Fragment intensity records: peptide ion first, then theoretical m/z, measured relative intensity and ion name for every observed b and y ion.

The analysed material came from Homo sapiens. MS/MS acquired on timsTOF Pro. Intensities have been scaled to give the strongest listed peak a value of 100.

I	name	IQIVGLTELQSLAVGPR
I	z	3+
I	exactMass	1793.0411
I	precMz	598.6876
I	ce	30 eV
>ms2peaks
242.150,92 "b2"
329.193,100 "y3"
355.234,79 "b3"
428.262,54 "y4"
499.299,60 "y5"
511.324,62 "b5"
612.383,73 "y6"
624.408,89 "b6"
699.415,41 "y7"
725.456,79 "b7"
827.473,74 "y8"
854.498,17 "b8"
967.582,74 "b9"
1170.648,57 "y11"

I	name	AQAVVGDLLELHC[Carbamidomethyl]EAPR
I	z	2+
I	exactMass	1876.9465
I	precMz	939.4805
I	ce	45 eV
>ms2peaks
343.209,95 "y3"
370.208,100 "b4"
472.251,77 "y4"
632.282,75 "y5"
754.409,66 "b8"
769.341,79 "y6"
867.493,96 "b9"
882.425,37 "y7"
996.536,76 "b10"
1011.468,95 "y8"
1124.552,29 "y9"
1237.636,39 "y10"
1409.684,77 "y12"
1508.753,56 "y13"

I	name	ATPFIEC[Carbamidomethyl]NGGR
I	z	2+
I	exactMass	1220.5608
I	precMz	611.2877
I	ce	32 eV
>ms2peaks
403.205,80 "y4"
530.297,38 "b5"
563.235,41 "y5"
692.278,67 "y6"
805.362,33 "y7"
952.431,94 "y8"
1049.483,100 "y9"

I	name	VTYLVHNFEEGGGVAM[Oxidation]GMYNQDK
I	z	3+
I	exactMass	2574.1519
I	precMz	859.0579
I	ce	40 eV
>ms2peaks
390.198,100 "y3"
501.705,84 "y8^2+"
504.241,52 "y4"
537.223,58 "y9^2+"
576.339,42 "b5"
586.757,82 "y10^2+"
615.268,79 "y11^2+"
667.305,55 "y5"
672.290,31 "y13^2+"
702.333,56 "b13^2+"
751.867,42 "b14^2+"
798.345,30 "y6"
855.367,53 "y7"
974.509,39 "b8"
1000.417,61 "y18^2+"
1002.402,46 "y8"
1049.952,40 "y19^2+"
1073.439,49 "y9"
1346.638,37 "b12"
1403.659,38 "b13"
1502.727,59 "b14"

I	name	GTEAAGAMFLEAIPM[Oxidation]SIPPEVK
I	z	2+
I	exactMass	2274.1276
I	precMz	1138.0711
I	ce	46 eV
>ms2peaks
472.277,51 "y4"
569.329,59 "y5"
682.413,93 "y6"
689.292,50 "b8"
769.445,56 "y7"
836.361,100 "b9"
949.445,88 "b10"
1013.534,80 "y9"
1078.487,54 "b11"
1126.618,36 "y10"
1149.525,19 "b12"
1262.609,58 "b13"

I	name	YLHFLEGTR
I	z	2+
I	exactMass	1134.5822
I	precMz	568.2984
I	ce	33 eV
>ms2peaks
276.167,17 "y2"
277.155,21 "b2"
333.188,18 "y3"
414.214,20 "b3"
462.231,14 "y4"
561.282,15 "b4"
575.315,52 "y5"
722.383,100 "y6"
859.442,20 "y7"
860.430,15 "b7"

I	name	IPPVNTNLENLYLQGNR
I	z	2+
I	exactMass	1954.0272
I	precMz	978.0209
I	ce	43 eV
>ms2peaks
346.183,13 "y3"
407.265,8 "b4"
474.242,11 "y4"
521.308,15 "b5"
587.326,12 "y5"
622.356,11 "b6"
736.399,13 "b7"
750.389,7 "y6"
849.483,8 "b8"
863.473,1 "y7"
977.516,4 "y8"
978.525,100 "b9"
1092.568,8 "b10"
1106.559,12 "y9"
1205.652,6 "b11"
1219.643,10 "y10"
1333.686,3 "y11"
1434.734,9 "y12"

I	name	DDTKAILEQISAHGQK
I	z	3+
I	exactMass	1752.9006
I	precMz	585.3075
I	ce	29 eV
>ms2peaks
434.735,89 "y8^2+"
540.289,32 "y5"
564.301,61 "b10^2+"
643.335,65 "b12^2+"
644.325,61 "b6"
740.376,89 "b14^2+"
740.405,64 "y7"
868.464,36 "y8"
886.452,38 "b8"
997.506,35 "y9"
1014.510,100 "b9"

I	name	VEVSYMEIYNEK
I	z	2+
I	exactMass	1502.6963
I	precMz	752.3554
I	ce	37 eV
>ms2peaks
229.118,66 "b2"
390.198,97 "y3"
415.219,55 "b4"
553.262,49 "y4"
666.346,63 "y5"
795.388,100 "y6"
838.365,30 "b7"
926.429,33 "y7"
1089.492,33 "y8"
1176.524,54 "y9"
1275.593,30 "y10"

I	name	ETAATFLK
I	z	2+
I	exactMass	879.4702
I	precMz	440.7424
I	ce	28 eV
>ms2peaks
260.197,40 "y2"
302.135,26 "b3"
407.265,61 "y3"
508.313,78 "y4"
579.350,33 "y5"
621.288,33 "b6"
650.387,100 "y6"
751.435,21 "y7"

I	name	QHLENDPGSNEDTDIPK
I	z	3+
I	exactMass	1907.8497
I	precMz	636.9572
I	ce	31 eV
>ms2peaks
244.166,58 "y2"
266.125,51 "b2"
357.250,49 "y3"
379.209,33 "b3"
472.277,57 "y4"
508.251,31 "b4"
546.739,52 "b10^2+"
573.324,69 "y5"
586.775,100 "y11^2+"
611.260,77 "b11^2+"
622.294,66 "b5"
644.289,44 "y12^2+"
668.774,36 "b12^2+"
688.351,53 "y6"
719.297,70 "b13^2+"
737.321,50 "b6"
817.394,32 "y7"
891.396,85 "b8"
931.437,46 "y8"
978.428,45 "b9"
1018.469,64 "y9"
1075.490,34 "y10"
1092.470,29 "b10"